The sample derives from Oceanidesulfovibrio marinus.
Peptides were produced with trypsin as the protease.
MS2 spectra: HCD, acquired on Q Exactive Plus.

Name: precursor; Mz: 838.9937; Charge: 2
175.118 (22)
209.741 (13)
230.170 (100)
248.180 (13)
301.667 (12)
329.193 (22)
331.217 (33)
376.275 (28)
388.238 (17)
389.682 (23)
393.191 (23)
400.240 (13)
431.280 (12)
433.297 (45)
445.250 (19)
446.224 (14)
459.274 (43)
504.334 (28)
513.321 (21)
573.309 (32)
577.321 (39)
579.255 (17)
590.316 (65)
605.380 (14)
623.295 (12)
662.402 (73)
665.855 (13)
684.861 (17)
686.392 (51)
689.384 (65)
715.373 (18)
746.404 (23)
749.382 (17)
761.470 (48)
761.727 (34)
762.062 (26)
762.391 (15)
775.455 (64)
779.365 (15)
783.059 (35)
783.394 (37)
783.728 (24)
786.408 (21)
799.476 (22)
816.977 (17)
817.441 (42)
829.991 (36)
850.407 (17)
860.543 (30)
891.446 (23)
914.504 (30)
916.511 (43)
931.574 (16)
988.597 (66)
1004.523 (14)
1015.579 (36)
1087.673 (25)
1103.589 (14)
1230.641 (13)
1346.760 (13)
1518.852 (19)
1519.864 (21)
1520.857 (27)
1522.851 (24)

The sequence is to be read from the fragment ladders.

The precursor is at m/z 838.9937, its charge is 2+, and its neutral mass is 1675.973 Da.

y ladder (C-terminus first), start = water + proton (19.018):
y1 376.275: +357.257 = K(+229.16)
y2 433.297: +57.022 = G
y3 504.334: +71.037 = A
y4 605.380: +101.046 = T
y5 662.402: +57.022 = G
y6 761.470: +99.068 = V
y7 860.543: +99.073 = V
y8 931.574: +71.031 = A
y9 988.597: +57.023 = G
y10 1087.673: +99.076 = V
y(n) 1346.760: +259.087 = a gap (could be C(+57.02) + V, or M + Q, in either order)
From the final y ion to the whole peptide (MH+): 330.22 = T with the terminal +229.16

b ladder as read from the N-terminus, with a proton (1.007) as the base:
b1 331.217: +330.210 = T with the terminal +229.16
b2 388.238: +57.021 = G
b3 459.274: +71.036 = A
b4 590.316: +131.042 = M
b5 689.384: +99.068 = V
b6 746.404: +57.020 = G
b7 817.441: +71.037 = A
b8 916.511: +99.070 = V
b9 1015.579: +99.068 = V

The matching peptide is [+229.1629]-TGAMVGAVVGTAGK[+229.1629]; 1675.970 Da is its calculated mass.

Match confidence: almost certain
Identified fragments:
376.28 → y1
433.30 → y2
504.33 → y3
605.38 → y4
662.40 → y5
761.47 → y6
860.54 → y7
931.57 → y8
988.60 → y9
1087.67 → y10
1346.76 → y13
331.22 → b1
388.24 → b2
459.27 → b3
590.32 → b4
689.38 → b5
746.40 → b6
817.44 → b7
916.51 → b8
1015.58 → b9
431.28 → a3
829.99 → parent-18^2+
230.17 → tag ion